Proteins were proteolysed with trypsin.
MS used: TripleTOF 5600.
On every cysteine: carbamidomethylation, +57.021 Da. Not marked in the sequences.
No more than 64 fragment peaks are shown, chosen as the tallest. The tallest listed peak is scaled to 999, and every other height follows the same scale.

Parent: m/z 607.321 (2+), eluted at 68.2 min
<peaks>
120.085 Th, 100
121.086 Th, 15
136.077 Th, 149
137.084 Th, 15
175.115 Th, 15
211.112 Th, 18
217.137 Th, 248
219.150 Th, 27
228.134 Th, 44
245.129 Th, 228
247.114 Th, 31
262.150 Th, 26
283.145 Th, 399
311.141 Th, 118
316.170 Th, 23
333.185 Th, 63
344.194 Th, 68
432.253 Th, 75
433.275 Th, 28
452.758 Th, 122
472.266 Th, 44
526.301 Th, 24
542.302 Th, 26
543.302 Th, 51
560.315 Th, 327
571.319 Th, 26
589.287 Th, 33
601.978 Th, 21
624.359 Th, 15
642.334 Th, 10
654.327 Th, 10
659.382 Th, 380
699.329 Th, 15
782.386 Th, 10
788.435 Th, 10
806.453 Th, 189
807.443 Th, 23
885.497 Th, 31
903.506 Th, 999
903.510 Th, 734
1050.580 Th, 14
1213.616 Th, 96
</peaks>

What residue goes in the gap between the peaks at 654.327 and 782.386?
Observed difference: 128.059. Matching residue: glutamine (Q). Residue mass: 128.059.

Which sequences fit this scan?
YFPFVQVASR
Est. probability: 0.99
Next best: none

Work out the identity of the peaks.
136.077 [imm(Y)], 228.134 [internal VQ], 245.129 [y2-NH3], 262.150 [y2], 283.145 [a2], 311.141 [b2], 333.185 [y3], 344.194 [internal PFV], 432.253 [y4], 542.302 [y5-H2O], 560.315 [y5], 571.319 [internal PFVQV], 654.327 [b5], 659.382 [y6], 782.386 [b6], 788.435 [y7-H2O], 806.453 [y7], 885.497 [y8-H2O], 903.506 [y8], 1050.580 [y9]